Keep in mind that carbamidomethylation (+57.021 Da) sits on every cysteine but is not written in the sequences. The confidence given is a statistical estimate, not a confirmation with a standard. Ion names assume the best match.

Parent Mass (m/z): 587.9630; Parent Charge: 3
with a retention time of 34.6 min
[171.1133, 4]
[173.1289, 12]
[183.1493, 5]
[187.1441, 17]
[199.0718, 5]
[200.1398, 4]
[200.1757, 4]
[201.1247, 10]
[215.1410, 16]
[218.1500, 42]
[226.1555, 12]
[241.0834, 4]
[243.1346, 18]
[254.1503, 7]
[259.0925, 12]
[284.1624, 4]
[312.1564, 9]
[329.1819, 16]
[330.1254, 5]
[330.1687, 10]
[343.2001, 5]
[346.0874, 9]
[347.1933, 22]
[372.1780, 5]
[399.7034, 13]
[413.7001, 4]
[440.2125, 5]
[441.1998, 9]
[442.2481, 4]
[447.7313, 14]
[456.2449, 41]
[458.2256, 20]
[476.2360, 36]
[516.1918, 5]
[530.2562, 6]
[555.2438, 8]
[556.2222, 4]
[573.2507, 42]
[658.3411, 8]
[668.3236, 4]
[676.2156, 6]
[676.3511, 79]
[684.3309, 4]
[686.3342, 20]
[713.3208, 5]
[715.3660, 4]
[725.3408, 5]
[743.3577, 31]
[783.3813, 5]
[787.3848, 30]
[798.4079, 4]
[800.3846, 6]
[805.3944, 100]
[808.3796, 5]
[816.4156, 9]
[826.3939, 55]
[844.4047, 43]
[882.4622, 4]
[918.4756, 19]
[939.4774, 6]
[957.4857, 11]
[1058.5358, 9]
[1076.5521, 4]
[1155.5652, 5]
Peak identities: y2 218.1500, y3 347.1933, y4 476.2360, y6 676.3511, y7 805.3944, y8 918.4756, y10 1076.5521, b3 343.2001, b4 458.2256, b5 573.2507, b6 686.3342, b7 743.3577, b7^2 372.1780, b8 844.4047, b9 957.4857, b15^2 808.3796, y2-H2O 200.1398, y2-NH3 201.1247, y3-H2O 329.1819, y3-NH3 330.1687, y6-H2O 658.3411, y7-H2O 787.3848, y10-H2O 1058.5358, y10-NH3^2 530.2562, b4-H2O 440.2125, b4-NH3 441.1998, b5-H2O 555.2438, b5-NH3 556.2222, b6-H2O 668.3236, b7-H2O 725.3408, b8-H2O 826.3939, b8-H2O^2 413.7001, b9-H2O 939.4774, b11-H2O 1155.5652, a2 200.1757, a7 715.3660, a8 816.4156, LG internal 171.1133, TI-CO internal 187.1441, TI internal 215.1410, EE-H2O internal 241.0834, IE internal 243.1346, EE internal 259.0925, DDD internal 346.0874
Shortlist: {"KVDDDLGTIESLEEAK": "99%"}
Mods: none | Calculated monoisotopic mass: 1760.8680 Da | Precursor mass error: -0.5 ppm | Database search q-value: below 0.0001 | Taxon: Homo sapiens | Measured neutral mass: 1760.867 Da | Residues whose order the peaks leave open: K1-D3, S11-L12

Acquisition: The material is from Homo sapiens. GFP-USF2 overexpressed in HEK293T; GFP-Trap magnetic bead pull-down; eluates purified and analysed by LC-MS/MS on an Orbitrap Exploris 240. The protein sample was treated with trypsin for digestion. Acquired on Orbitrap Exploris 240 with HCD.